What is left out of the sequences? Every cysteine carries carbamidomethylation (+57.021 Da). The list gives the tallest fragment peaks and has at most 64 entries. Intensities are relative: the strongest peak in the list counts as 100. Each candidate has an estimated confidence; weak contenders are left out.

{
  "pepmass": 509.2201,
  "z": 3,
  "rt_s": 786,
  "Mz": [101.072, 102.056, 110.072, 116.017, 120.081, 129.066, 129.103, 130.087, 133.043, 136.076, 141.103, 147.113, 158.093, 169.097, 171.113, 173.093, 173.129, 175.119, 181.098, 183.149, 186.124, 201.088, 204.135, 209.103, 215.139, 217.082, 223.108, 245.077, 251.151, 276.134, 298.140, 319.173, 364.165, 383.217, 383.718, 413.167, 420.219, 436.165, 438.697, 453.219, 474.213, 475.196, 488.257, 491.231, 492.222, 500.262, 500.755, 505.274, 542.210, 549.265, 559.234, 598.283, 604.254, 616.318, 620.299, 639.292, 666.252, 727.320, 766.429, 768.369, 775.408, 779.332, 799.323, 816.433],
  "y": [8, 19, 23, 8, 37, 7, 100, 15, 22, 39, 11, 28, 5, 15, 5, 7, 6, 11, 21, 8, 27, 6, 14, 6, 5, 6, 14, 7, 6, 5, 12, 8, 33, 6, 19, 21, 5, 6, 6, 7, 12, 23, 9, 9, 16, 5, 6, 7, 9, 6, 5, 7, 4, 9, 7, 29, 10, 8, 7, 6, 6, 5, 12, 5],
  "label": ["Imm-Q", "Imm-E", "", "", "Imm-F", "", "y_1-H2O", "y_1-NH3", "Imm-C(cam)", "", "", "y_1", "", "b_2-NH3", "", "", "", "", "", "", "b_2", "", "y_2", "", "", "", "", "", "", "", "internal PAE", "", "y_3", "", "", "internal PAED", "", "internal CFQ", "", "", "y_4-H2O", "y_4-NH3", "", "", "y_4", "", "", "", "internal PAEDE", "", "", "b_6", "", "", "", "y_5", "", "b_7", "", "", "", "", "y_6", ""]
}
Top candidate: GKPAEDECFQCGK
Estimated confidence: 99%
Other candidates: none in contention
PTMs: only the fixed ones | Calculated mass: 1524.6337 Da | Error: +3.1 ppm | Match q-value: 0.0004 | Protein: RNA-binding protein lark-like isoform X1 (LOC116299349, A0A6P8I5L5) | Precursor neutral mass: 1524.638 Da | Residues the ladder does not order: G1-K2, P3-D6

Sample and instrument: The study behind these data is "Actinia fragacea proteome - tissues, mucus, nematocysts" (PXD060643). The biological source of the sample is Actinia fragacea. Sample details: extract: SDT buffer protein extract, trypsin digest. Protein cleavage by trypsin. The measurements used Q Exactive HF as the mass spectrometer and HCD for fragmentation.